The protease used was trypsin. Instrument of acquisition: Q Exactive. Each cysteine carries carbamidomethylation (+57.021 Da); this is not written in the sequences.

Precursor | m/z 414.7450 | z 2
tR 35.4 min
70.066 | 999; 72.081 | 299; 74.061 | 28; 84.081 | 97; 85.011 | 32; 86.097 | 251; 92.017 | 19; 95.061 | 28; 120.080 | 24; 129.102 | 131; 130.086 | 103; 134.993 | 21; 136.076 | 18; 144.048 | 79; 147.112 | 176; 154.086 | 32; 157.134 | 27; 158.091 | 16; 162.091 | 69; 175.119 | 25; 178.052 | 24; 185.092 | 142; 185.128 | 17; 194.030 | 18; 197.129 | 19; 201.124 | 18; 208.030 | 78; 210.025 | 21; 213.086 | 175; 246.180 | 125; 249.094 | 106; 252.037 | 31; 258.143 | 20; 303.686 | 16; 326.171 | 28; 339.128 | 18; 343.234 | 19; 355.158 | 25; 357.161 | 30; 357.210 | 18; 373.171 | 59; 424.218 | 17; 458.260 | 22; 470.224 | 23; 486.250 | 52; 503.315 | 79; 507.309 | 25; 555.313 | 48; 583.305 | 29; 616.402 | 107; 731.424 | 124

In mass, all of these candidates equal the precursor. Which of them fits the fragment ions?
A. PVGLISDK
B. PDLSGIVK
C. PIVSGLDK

The answer is B, PDLSGIVK. How many b and y ions does each candidate match? 3 for A, 9 for B and 2 for C.

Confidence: 0.99
Marked peaks: imm P at 70.066; imm V at 72.081; imm K-17 at 84.081; imm L/I at 86.097; y1-18 at 129.102; y1-17 at 130.086; y1 at 147.112; a2 at 185.092; internal-LS at 201.124; b2 at 213.086; y2 at 246.180; internal-LSG at 258.143; b3 at 326.171; y7-18^2+ at 357.210; internal-DLSG at 373.171; b5 at 470.224; y5 at 503.315; a6 at 555.313; b6 at 583.305; y6 at 616.402; y7 at 731.424